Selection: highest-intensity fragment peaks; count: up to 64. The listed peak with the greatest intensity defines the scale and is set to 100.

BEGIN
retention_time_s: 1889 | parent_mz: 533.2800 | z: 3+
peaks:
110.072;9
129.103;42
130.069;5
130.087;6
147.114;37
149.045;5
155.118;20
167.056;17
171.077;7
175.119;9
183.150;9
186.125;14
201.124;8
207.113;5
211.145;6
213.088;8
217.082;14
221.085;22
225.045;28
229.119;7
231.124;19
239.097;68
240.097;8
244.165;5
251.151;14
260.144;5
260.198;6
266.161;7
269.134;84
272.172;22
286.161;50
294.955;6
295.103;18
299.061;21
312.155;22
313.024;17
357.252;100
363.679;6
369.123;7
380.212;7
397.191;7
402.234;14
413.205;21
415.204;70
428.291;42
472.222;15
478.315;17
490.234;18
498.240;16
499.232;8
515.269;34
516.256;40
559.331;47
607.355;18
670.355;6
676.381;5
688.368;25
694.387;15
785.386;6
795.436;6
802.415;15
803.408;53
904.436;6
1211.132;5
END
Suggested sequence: KHLVESTN(+0.98)EMAPLK (70%) or KHLVESTNEMAPLK at M+1 (15%)
Deamidation and a 13C precursor both add about 1 Da.
Protein: UDP-glucose:glycoprotein glucosyltransferase 1 (UGGT1, Q9NYU2) | Taxon: Homo sapiens | Neutral mass: 1596.818 Da
Assigned peaks, assuming the first:
ion	m/z
immonium H	110.072
y1-H2O+	129.103
y1-NH3+	130.087
y1+	147.114
y2+	260.198
b2+	266.161
y3+	357.252
y4+	428.291
b4+	478.315
y5+	559.331
b5+	607.355
y6-H2O+	670.355
b6-H2O+	676.381
y6+	688.368
b6+	694.387
y7-H2O+	785.386
b7+	795.436
y7+	803.408
y8+	904.436

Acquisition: Sample origin: Homo sapiens. Cleavage enzyme: trypsin. Fragmentation method: HCD.